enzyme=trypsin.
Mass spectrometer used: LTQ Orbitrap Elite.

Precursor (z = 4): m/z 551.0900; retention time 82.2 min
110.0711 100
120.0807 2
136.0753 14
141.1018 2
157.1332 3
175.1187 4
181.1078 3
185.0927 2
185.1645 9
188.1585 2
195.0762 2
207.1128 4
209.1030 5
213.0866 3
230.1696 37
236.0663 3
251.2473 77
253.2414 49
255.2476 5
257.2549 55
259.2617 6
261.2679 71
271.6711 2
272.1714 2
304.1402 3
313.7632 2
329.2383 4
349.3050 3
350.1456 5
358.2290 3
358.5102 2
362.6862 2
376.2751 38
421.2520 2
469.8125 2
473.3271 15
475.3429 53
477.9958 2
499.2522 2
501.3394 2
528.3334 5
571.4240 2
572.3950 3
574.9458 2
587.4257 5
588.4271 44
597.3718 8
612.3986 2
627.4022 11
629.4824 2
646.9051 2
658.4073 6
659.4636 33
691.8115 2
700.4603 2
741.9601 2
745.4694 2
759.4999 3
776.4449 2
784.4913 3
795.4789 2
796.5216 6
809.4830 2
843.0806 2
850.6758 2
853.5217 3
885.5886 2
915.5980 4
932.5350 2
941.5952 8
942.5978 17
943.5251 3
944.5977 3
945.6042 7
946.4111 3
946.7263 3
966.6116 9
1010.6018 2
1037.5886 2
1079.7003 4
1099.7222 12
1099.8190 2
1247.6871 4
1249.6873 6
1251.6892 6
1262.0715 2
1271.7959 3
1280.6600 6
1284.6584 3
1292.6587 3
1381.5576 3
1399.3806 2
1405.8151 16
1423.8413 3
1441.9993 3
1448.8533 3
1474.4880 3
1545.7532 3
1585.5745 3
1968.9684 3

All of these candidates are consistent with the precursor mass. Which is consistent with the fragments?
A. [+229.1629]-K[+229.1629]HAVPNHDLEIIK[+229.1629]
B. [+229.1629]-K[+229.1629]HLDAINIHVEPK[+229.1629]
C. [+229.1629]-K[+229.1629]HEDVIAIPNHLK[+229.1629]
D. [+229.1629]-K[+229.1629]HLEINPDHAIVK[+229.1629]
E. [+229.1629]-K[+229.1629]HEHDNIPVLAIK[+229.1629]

Candidate D. Matched ions (b and y): 2 for A, 3 for B, 3 for C, 10 for D and 3 for E.

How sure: 99%
Interpreted peaks:
| m/z | ion |
|---|---|
| 376.2751 | y(1) +K[+229.1629] |
| 475.3429 | y(2) +V |
| 588.4271 | y(3) +I |
| 659.4636 | y(4) +A |
| 796.5216 | y(5) +H |
| 587.4257 | b(1) +[+229.1629]-K[+229.1629] |
| 966.6116 | b(4) +HLE |
| 1079.7003 | b(5) +I |
| 597.3718 | b(6)++ +N |
| 1405.8151 | b(8) +PD |
| 350.1456 | internal PDH |
| 421.2520 | internal HAIV |
| 110.0711 | imm. H |
| 230.1696 | cleaved tag |